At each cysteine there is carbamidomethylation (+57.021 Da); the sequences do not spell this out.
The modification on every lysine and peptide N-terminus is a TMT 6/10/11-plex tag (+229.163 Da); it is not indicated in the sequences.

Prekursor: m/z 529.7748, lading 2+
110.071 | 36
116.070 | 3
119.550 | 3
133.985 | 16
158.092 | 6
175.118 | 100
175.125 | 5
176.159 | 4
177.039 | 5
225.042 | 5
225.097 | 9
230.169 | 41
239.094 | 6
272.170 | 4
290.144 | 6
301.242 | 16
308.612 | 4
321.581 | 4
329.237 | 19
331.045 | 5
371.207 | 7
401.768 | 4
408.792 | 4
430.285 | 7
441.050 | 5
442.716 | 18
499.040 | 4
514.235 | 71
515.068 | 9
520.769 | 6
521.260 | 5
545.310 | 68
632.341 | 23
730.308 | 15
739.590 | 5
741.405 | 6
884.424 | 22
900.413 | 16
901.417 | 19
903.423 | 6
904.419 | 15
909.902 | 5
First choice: VTDSHDR
Reliability: confident
PTMs: only the fixed ones
Error: -0.5 ppm
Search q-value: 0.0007
Stretches of unproven order: none
Interpreted peaks:
- 110.071: immonium H
- 158.092: y1-NH3
- 175.118: y1
- 225.097: int. SH
- 230.169: cleaved tag
- 290.144: y2
- 301.242: a1
- 329.237: b1
- 430.285: b2
- 442.716: b6 2+
- 514.235: y4
- 520.769: parent-H2O 2+
- 521.260: parent-NH3 2+
- 545.310: b3
- 632.341: b4
- 730.308: y6
- 884.424: b6

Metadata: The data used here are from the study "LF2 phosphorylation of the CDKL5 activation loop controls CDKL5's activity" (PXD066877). Sample: Chlamydomonas reinhardtii. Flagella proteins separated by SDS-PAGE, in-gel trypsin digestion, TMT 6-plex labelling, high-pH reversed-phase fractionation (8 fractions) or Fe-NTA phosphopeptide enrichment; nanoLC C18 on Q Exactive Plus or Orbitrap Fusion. Protein digestion was performed with trypsin. MS/MS fragmentation: HCD.